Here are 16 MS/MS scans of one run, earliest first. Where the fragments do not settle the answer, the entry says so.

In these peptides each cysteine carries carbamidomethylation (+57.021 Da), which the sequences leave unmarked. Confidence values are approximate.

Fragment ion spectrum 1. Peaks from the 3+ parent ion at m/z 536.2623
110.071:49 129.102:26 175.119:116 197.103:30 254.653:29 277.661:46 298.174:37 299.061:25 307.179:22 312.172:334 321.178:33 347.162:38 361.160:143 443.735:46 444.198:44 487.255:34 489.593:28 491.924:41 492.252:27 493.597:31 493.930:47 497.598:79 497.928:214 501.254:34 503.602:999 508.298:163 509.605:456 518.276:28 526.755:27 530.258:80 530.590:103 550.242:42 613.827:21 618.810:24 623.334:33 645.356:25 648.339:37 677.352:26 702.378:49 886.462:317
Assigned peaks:
503.602	prec-98(3+)
312.172	b6-98(2+)
886.462	y8
508.298	y4
361.160	b6(2+)
175.119	y1
530.590	prec-17(3+)
530.258	prec-18(3+)
110.071	imm H
702.378	y6
277.661	b5(2+)
443.735	y8(2+)
444.198	b8-18(2+)
550.242	b10(2+)
648.339	y12-98(2+)
501.254	b10-98(2+)
623.334	b6-98
197.103	b2-17
254.653	y4(2+)
645.356	y5
ID: GRSPRS(ph)PSGHPHVR
Estimated confidence: moderate, 65%
Next best: GRS(ph)PRSPSGHPHVR, very low, 35%

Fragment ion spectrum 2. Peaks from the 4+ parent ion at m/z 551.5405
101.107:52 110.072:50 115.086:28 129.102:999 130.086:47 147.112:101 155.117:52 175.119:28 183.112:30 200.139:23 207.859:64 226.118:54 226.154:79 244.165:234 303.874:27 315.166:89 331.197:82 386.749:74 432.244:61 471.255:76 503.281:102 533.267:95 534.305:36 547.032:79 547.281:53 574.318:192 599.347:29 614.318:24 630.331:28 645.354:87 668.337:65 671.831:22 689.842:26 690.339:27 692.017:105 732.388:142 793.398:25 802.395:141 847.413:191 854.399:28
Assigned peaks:
129.102	y1-18
244.165	y2
574.318	y6
847.413	y9
732.388	y8
802.395	y16(2+)
692.017	y21(3+)
503.281	y5
147.112	y1
315.166	b3
645.354	y7
331.197	y3
547.032	prec-17(4+)
226.154	y2-18
471.255	b5
668.337	y20(3+)
432.244	y4
226.118	internal PQ
547.281	prec-17(4+) M+1
101.107	a1
130.086	y1-17
183.112	b2-17
599.347	b6
690.339	y14(2+) M+1
689.842	y14(2+)
793.398	y16-18(2+)
614.318	b12(2+)
200.139	b2
ID: KADGVKPQTNSTKN(deam)SAAATSPK selected as M+1
Estimated confidence: high, 90%
Next best: nothing close
Calculated mass: 2201.1288 Da
Cleavages seen: 16 of 21

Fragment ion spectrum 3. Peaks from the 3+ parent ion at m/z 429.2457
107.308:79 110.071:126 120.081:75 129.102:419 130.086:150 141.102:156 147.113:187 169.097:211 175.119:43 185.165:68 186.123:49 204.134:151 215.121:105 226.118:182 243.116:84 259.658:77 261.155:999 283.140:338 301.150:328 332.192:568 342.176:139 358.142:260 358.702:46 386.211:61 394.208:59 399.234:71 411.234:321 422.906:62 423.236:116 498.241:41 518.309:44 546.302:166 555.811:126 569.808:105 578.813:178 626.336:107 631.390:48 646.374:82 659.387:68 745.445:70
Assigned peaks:
129.102	y1-18
147.113	y1
546.302	b4
130.086	y1-17
110.071	imm H
423.236	prec-17(3+)
626.336	y5
569.808	b9(2+)
120.081	imm F
399.234	b3
659.387	b5
422.906	prec-18(3+)
631.390	a5
518.309	a4
ID: LREFLHRGEK selected as M+1
Estimated confidence: moderate, 75%
Next best: nothing close

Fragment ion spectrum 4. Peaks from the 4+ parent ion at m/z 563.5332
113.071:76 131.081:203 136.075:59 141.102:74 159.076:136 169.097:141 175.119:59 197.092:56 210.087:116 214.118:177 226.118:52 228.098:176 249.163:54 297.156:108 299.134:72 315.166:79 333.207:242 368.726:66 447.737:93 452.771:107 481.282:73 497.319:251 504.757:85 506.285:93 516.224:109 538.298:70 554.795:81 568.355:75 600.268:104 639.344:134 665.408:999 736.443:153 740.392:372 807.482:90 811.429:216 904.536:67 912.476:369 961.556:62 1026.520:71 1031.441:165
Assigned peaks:
665.408	y6
497.319	y4
333.207	y6(2+)
131.081	a2
228.098	b3-18
736.443	y7
169.097	internal AP
159.076	b2
297.156	internal GPAA
452.771	y9(2+)
807.482	y8
568.355	y5
141.102	internal AP-28
481.282	y10(2+)
299.134	b4-18
904.536	y9
368.726	y7(2+)
961.556	y10
175.119	y1
136.075	imm Y
249.163	y4(2+)
226.118	internal GPA
ID: ASSAPATHTSYSEGPAAPAPKPR
Estimated confidence: high, 90%
Next best: nothing close
Calculated mass: 2250.1029 Da
Precursor error: +0.3 ppm
Cleavages seen: 9 of 22

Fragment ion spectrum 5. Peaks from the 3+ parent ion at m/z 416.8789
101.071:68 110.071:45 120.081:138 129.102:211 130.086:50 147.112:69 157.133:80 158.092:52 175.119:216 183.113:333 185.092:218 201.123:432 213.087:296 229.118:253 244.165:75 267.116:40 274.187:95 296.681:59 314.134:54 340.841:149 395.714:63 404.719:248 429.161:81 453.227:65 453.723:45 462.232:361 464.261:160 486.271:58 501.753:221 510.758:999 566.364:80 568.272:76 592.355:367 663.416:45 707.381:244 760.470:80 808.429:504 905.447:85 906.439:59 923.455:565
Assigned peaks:
510.758	y8(2+)
923.455	y7
808.429	y6
201.123	a2
592.355	y4
462.232	y7(2+)
213.087	internal DP
229.118	b2
404.719	y6(2+)
707.381	y5
501.753	y8-18(2+)
185.092	internal DP-28
175.119	y1
464.261	y3
340.841	y8(3+)
274.187	y2
905.447	y7-18
429.161	internal DPDT
568.272	y9(2+)
453.227	y7-18(2+)
395.714	y6-18(2+)
296.681	y4(2+)
314.134	internal PDT
158.092	y1-17
453.723	y7-17(2+)
ID: LDPDTDKW(kyn)VR
Estimated confidence: high, 90%
Next best: nothing close
Calculated mass: 1247.6146 Da
Precursor error: +0.2 ppm
Cleavages seen: 9 of 9

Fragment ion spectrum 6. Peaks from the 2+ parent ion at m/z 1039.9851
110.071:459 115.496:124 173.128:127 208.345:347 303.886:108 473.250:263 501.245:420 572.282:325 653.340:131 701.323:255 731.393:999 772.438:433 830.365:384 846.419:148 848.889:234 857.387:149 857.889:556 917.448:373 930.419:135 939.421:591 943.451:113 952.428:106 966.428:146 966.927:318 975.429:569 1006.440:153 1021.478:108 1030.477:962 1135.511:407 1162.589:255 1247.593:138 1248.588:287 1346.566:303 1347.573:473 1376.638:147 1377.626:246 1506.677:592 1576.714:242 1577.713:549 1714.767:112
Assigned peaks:
731.393	y6
857.889	y14(2+) M+1
1577.713	y13 M+1
1347.573	b11 M+1
110.071	imm H
501.245	b4
830.365	b7
572.282	b5
1346.566	b11
1248.588	y10 M+1
473.250	a4
701.323	b6
1576.714	y13
857.387	y14(2+)
846.419	y7
1376.638	y11
1247.593	y10
173.128	a2
943.451	b8
ID: TVYHAEEIQCN(deam)GRSFHK selected as M+2
Estimated confidence: moderate, 75%
Next best: nothing close

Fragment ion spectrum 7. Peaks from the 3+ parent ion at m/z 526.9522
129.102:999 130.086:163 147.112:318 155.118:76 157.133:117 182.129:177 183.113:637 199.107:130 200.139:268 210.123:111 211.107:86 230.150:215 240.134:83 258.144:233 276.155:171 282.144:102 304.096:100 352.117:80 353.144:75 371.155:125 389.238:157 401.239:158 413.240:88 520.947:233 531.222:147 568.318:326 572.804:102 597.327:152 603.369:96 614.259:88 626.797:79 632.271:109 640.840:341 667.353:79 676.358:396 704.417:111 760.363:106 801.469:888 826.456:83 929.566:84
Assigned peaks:
129.102	y1-18
801.469	y7
676.358	y12(2+)
640.840	y11(2+)
147.112	y1
200.139	a2
520.947	prec-18(3+)
258.144	y2-18
230.150	internal TK
276.155	y2
130.086	y1-17
401.239	y7(2+)
389.238	y3
597.327	y10(2+)
531.222	b5-18
199.107	internal PT
704.417	y6
210.123	b2-18
632.271	b6-18
760.363	b7-18
282.144	b3-17
603.369	y5
413.240	internal PTTI
211.107	b2-17
929.566	y8
352.117	internal SM(diox)T
667.353	y12-18(2+)
ID: QVASM(diox)TKPTTIIEK
Estimated confidence: high, 90%
Next best: nothing close
Calculated mass: 1577.8335 Da
Precursor error: +0.8 ppm
Cleavages seen: 10 of 13

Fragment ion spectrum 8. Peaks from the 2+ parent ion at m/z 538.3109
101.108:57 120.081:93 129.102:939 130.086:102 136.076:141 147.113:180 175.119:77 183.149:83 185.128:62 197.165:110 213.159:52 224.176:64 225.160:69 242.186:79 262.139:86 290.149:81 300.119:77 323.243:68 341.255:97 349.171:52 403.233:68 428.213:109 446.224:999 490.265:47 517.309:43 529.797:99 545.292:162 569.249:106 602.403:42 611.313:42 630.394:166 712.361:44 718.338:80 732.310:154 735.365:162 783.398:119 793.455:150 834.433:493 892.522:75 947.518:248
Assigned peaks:
446.224	y4
129.102	y1-18
834.433	y7
947.518	y8
147.113	y1
630.394	b5
545.292	y5
735.365	y6
428.213	y4-18
130.086	y1-17
529.797	prec-17(2+)
341.255	b3
262.139	y2
290.149	internal VW(kyn)
718.338	y6-17
242.186	b2
300.119	internal PSD
225.160	b2-17
323.243	b3-18
403.233	internal LVW(kyn)
224.176	b2-18
101.108	a1
349.171	y3
213.159	internal LV
602.403	a5
ID: KLVW(kyn)VPSDK
Estimated confidence: high, 90%
Next best: nothing close
Calculated mass: 1074.6073 Da
Precursor error: -0.1 ppm
Cleavages seen: 8 of 8

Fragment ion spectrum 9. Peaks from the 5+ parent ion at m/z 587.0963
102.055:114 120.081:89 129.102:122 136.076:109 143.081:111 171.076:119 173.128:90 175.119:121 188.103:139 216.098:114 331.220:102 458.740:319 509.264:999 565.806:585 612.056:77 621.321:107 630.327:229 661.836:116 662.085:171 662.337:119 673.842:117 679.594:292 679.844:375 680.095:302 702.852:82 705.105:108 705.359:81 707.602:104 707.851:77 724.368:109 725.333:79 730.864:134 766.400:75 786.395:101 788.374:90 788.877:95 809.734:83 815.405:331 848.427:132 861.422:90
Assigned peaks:
509.264	y8(2+)
565.806	y9(2+)
815.405	y21(3+)
458.740	y7(2+)
630.327	y10(2+)
188.103	a2
730.864	y13(2+)
848.427	y22(3+)
175.119	y1
673.842	y11(2+)
216.098	b2
102.055	imm E
136.076	imm Y
724.368	y19(3+)
621.321	y10-18(2+)
331.220	y2
786.395	y20(3+)
788.877	y14(2+) M+1
788.374	y14(2+)
ID: NTATVSWKRPVDDGGSEITGYHVERR selected as M+1
Estimated confidence: very high, 99%
Next best: nothing close
Calculated mass: 2929.4431 Da
Cleavages seen: 14 of 25

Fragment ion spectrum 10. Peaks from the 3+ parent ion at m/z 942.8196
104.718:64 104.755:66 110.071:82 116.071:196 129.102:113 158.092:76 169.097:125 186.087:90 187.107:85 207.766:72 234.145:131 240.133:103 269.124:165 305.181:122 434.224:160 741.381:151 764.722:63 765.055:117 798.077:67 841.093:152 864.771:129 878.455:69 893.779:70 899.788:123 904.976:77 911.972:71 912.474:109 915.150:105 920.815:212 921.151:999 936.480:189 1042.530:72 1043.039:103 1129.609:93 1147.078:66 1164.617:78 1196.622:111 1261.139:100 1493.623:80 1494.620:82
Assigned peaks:
921.151	prec-64(3+) M+1
920.815	prec-64(3+)
936.480	prec-17(3+)
434.224	y4
741.381	y7
234.145	y2
169.097	b2-17
305.181	y3
129.102	y1-18
912.474	y17(2+) M+1
1043.039	b19(2+) M+1
110.071	imm H
1042.530	b19(2+)
911.972	y17(2+)
ID: KGQGIM(ox)NKEPAVIGRPDFEHAVEASK selected as M+2
Estimated confidence: low, 60%
Next best: nothing close

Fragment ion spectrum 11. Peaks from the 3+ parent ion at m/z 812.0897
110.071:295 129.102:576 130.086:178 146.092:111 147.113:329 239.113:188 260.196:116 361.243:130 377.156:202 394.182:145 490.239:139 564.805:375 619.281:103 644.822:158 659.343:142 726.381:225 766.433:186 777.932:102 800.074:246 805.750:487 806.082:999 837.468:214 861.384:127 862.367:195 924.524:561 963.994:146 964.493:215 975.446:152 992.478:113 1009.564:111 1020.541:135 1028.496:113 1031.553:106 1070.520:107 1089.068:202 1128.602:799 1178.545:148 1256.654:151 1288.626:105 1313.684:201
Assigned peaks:
806.082	prec-17(3+)
1128.602	y10
129.102	y1-18
805.750	prec-18(3+)
564.805	y10(2+)
147.113	y1
110.071	imm H
726.381	y19(3+)
964.493	y17(2+) M+1
837.468	y7
377.156	b3-17
1089.068	y19(2+)
1313.684	y12
862.367	b7-17
239.113	b2-18
766.433	y6
130.086	y1-17
644.822	b11-17(2+)
975.446	b8-17
1256.654	y11
963.994	y17(2+)
394.182	b3
490.239	b4-17
1020.541	y18(2+)
361.243	y3
861.384	b7-18
260.196	y2
992.478	b8
1028.496	b18-17(2+)
1031.553	y9
1288.626	b11-17
619.281	b5-17
777.932	y14(2+)
ID: QQHLENELKGQPGHAYLETLK selected as M+1
Estimated confidence: very high, 99%
Next best: nothing close
Calculated mass: 2432.2448 Da
Cleavages seen: 14 of 20

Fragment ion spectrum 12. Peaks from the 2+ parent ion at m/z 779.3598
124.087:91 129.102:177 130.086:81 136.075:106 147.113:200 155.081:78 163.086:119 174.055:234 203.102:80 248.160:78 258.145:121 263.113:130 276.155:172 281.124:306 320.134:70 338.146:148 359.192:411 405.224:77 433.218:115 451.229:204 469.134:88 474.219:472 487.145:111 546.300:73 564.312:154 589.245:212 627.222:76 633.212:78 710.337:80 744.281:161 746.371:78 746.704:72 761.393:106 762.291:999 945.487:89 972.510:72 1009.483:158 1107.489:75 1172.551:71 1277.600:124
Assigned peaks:
147.113	y1
129.102	y1-18
1009.483	y9
136.075	imm Y
945.487	y9-64
130.086	y1-17
710.337	y6
203.102	a2
248.160	y2
1172.551	y10
ID: TEGPYGEISM(ox)LDTK selected as M+1
Estimated confidence: high, 85%
Next best: nothing close
Calculated mass: 1555.7076 Da
Cleavages seen: 5 of 13

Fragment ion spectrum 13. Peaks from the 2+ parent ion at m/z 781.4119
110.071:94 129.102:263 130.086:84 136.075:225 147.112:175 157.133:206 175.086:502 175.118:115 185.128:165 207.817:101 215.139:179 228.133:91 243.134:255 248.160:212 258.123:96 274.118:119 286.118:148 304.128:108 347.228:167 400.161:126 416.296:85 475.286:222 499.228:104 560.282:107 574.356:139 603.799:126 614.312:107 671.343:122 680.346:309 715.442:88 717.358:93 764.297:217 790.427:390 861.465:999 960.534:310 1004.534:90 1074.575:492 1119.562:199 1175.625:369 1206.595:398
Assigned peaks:
861.465	y8
1074.575	y10
790.427	y7
1175.625	y11
960.534	y9
680.346	y12-18(2+)
129.102	y1-18
475.286	y4
248.160	y2
157.133	a2
147.112	y1
347.228	y3
185.128	b2
286.118	internal W(ox)T-18
574.356	y5
274.118	internal AW(ox)
304.128	internal W(ox)T
228.133	internal VQ
130.086	y1-17
ID: LAW(ox)TNVASEVQVTK
Estimated confidence: high, 90%
Next best: nothing close
Calculated mass: 1560.8148 Da
Precursor error: -3.5 ppm
Cleavages seen: 11 of 13

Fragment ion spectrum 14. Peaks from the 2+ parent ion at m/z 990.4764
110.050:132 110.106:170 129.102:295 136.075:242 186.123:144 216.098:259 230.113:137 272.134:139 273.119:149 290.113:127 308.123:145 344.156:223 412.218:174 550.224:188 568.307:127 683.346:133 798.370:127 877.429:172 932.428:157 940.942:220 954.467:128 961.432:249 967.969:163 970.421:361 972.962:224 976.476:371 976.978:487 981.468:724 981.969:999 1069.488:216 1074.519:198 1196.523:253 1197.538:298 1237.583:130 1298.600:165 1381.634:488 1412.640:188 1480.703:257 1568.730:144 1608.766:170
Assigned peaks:
981.969	prec-17(2+)
981.468	prec-18(2+)
1381.634	y12
129.102	a2
216.098	internal NT
1480.703	y13
961.432	y8
136.075	imm Y
344.156	internal NTGA
1074.519	y9
550.224	internal YDRD
412.218	y4
1608.766	y15
273.119	internal NTG
308.123	internal GSY
1568.730	b15
186.123	y2-18
272.134	internal DR
230.113	internal TGA
683.346	y6
1237.583	y10
798.370	y7
290.113	internal GSY-18
ID: GVNTGAVGSYIYDRDPE(-h2o)GK
Estimated confidence: moderate, 65%
Next best: nothing close

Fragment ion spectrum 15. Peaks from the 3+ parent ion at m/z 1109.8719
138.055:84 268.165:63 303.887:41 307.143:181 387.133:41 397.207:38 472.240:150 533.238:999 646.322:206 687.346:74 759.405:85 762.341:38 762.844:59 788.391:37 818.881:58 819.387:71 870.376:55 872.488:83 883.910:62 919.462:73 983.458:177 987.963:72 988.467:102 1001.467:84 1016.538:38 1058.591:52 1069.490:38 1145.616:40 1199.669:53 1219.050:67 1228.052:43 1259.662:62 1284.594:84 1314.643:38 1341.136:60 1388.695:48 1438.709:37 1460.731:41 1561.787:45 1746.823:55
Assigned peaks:
533.238	y4
646.322	y5
307.143	y2
983.458	b9
472.240	internal QLET
759.405	y6
872.488	y7
919.462	b9-64
819.387	b15(2+) M+1
1219.050	b23-17(2+)
1259.662	y11
762.844	b14(2+) M+1
818.881	b15(2+)
870.376	b8
1058.591	y9
1388.695	y12
387.133	internal PEC
1145.616	y10
762.341	b14(2+)
ID: AM(ox)KDGVHDIPEDAQLETAENSSVIIIPECK selected as M+2
Estimated confidence: moderate, 80%
Next best: AM(ox)KDGVHDIPEDAQLETAEN(deam)SSVIIIPECK selected as M+1, very low, 5%

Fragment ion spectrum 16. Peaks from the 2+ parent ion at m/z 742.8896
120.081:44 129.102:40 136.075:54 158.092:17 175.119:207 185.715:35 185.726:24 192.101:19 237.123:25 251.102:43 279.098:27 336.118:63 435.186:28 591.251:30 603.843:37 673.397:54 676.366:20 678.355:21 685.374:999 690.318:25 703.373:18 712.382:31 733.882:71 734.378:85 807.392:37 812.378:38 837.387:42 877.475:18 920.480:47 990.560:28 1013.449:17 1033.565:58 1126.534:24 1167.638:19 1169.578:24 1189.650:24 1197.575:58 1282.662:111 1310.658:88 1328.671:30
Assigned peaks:
685.374	y13(2+)
175.119	y1
1282.662	a13
1310.658	b13
734.378	prec-17(2+)
733.882	prec-18(2+)
336.118	b3
1033.565	y10-17
1197.575	b12
136.075	imm Y
673.397	y7
920.480	y9-17
251.102	a2
812.378	b7
603.843	y12(2+)
807.392	y8-17
435.186	b4
279.098	b2
1189.650	y12-17
1169.578	a12
1126.534	b11
676.366	y13-18(2+)
158.092	y1-17
1013.449	b10
ID: DYGVLLEGSGLALR and a sodium ion in place of a proton (+21.982 Da), position not fixed by the fragments
Estimated confidence: high, 90%
Next best: nothing close

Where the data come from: The specimen is from Homo sapiens. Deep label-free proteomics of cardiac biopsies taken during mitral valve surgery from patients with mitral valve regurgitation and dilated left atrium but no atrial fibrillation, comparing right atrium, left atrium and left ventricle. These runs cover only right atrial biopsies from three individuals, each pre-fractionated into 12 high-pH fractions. Sample conditions: material: right atrium biopsy; clinical group: mitral valve regurgitation; fraction: 1. Enzymatic digestion was performed using trypsin. These are HCD spectra acquired on Q Exactive.